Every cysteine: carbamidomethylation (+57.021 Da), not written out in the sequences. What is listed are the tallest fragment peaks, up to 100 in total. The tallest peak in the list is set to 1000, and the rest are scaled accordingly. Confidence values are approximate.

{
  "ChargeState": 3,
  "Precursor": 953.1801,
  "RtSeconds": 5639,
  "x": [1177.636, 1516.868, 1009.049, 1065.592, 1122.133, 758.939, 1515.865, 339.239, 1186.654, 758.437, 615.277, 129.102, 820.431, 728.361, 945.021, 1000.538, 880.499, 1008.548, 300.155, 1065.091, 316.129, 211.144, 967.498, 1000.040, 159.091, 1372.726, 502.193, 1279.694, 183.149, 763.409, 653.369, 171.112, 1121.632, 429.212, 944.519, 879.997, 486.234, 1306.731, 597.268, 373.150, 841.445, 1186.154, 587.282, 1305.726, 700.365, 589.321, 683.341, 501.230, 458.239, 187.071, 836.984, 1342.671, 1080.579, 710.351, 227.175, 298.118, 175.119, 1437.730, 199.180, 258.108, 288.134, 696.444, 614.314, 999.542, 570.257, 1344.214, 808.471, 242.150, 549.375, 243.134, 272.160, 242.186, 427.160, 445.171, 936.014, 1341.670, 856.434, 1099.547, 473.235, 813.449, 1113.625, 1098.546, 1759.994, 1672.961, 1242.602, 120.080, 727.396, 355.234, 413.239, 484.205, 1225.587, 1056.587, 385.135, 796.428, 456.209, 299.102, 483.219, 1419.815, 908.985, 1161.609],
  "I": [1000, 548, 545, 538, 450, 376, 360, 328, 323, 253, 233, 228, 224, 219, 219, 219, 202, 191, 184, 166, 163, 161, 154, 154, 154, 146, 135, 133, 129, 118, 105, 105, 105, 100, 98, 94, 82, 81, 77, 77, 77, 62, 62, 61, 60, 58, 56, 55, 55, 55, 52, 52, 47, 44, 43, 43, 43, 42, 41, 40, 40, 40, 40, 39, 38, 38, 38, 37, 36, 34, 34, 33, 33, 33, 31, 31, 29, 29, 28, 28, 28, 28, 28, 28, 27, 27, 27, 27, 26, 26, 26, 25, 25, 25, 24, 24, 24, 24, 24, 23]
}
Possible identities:
  IGEWELIQESGVPLKPLFGPGYTGIR as its M+1 isotope	fairly high
Mods: none; Molecular formula: C134H206N32O37; Monoisotopic mass: 2855.5222 Da; Explained intensity: 88%; Backbone bonds with an ion: 17 of 25; Protein's organism: Homo sapiens; Precursor neutral mass: 2856.518 Da (M+1 peak); Residues whose order the peaks leave open: I1-G2, S10-G11, P13-L14, P20-I25
Assigned peaks: F immonium 120.08; W immonium 159.09; b2 171.11; y1 175.12; internal PL-CO 183.15; internal GE 187.07; internal LI-CO 199.18; internal PL 211.14; internal LI 227.18; internal IQ 242.15; internal LK 242.19; internal EL 243.13; internal QE 258.11; a3 272.16; internal EW-CO 288.13; internal EW-H2O 298.12; b3 300.16; internal EW 316.13; internal PLK 339.24; internal LIQ 355.23; internal GEW 373.15; internal EWE-H2O 427.16; internal WEL 429.21; internal EWE 445.17; a4 458.24; b4 486.23; internal GEWE 502.19; internal PLKPL 549.38; a5 587.28; y11 2+ 589.32; b5-H2O 597.27; b5 615.28; y12 2+ 653.37; internal PLKPLF 696.44; a6 700.37; b6-H2O 710.35; b6 728.36; y14 2+ 758.44; y14 2+ 13C 758.94; y7 763.41; a7 813.45; y8 820.43; b7 841.45; y17 2+ 880.00; y17 2+ 13C 880.50; y18-NH3 2+ 936.01; y18 2+ 944.52; y18 2+ 13C 945.02; y9 967.50; y19-H2O 2+ 999.54; y19-NH3 2+ 1000.04; y19-NH3 2+ 13C 1000.54; y19 2+ 1008.55; y19 2+ 13C 1009.05; y20 2+ 1065.09; y20 2+ 13C 1065.59; y10 1080.58; b9 1098.55; b9 13C 1099.55; y21 2+ 1121.63; y21 2+ 13C 1122.13; y11 1177.64; y22 2+ 1186.15; y22 2+ 13C 1186.65; b11 1242.60; y12 1305.73; y12 13C 1306.73; b12 1341.67; b12 13C 1342.67; y14 1515.87; y14 13C 1516.87

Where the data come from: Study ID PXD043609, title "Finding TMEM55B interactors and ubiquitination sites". The material is from Homo sapiens. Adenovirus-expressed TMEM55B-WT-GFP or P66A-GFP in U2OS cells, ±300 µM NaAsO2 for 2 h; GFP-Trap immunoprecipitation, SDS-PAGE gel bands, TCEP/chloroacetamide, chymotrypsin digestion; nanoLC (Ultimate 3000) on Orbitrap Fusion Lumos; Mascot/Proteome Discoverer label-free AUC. Sample conditions: strain: U2OS; material: cells; genotype: overexpression of TMEM55B-GFP; extract: GFP immunoprecipitation, gel bands. Instrument: Orbitrap Fusion Lumos; fragmentation: HCD.